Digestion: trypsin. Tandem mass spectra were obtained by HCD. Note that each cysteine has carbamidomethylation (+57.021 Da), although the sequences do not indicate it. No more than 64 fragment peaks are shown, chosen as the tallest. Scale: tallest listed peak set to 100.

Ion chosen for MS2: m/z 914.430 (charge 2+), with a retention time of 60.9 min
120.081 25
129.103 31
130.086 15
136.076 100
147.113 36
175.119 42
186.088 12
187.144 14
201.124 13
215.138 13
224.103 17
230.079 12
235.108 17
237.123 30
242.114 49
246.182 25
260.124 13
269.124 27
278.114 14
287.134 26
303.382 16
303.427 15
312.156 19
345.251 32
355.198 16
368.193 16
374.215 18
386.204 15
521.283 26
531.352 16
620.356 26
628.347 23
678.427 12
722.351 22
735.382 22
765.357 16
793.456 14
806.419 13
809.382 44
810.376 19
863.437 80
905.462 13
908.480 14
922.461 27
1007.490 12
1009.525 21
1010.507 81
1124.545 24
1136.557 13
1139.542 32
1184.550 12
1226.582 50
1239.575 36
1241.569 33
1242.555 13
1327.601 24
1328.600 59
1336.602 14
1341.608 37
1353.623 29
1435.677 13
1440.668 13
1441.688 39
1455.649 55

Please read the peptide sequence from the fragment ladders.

The precursor, m/z 914.430 with charge state 2+, has neutral mass 1826.845 Da.

Reading the y ions from the C-terminus, with water plus a proton (19.018) as the start:
y1 175.119: +156.101 = R
y3 374.215: +199.096 = a gap (could be A + Q, in either order)
y4 521.283: +147.068 = F
y5 620.356: +99.073 = V
y6 735.382: +115.026 = D
y7 806.419: +71.037 = A
y8 863.437: +57.018 = G
y9 1010.507: +147.070 = F
y10 1139.542: +129.035 = E
y11 1226.582: +87.040 = S
y12 1341.608: +115.026 = D
y13 1455.649: +114.041 = N
Remainder from the last y ion to MH+: 372.20 = a stretch of undetermined residues

From these steps alone: (372.20 Da)NDSEFGADVF(199.096 Da)R.

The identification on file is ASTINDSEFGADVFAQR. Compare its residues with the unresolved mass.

The gap of 372.20 is ASTI, calculated 372.201.
The gap of 199.096 is AQ, calculated 199.096.
Peptide mass: 1826.844 Da (calculated).

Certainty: confident
Ions assigned: imm(F) = 120.081, y1 = 175.119, b3-18 = 242.114, b3 = 260.124, b4-18 = 355.198, y3 = 374.215, y4 = 521.283, y5 = 620.356, y6 = 735.382, y7 = 806.419, y8 = 863.437, y9 = 1010.507, y10 = 1139.542, y11 = 1226.582, y12 = 1341.608, y13 = 1455.649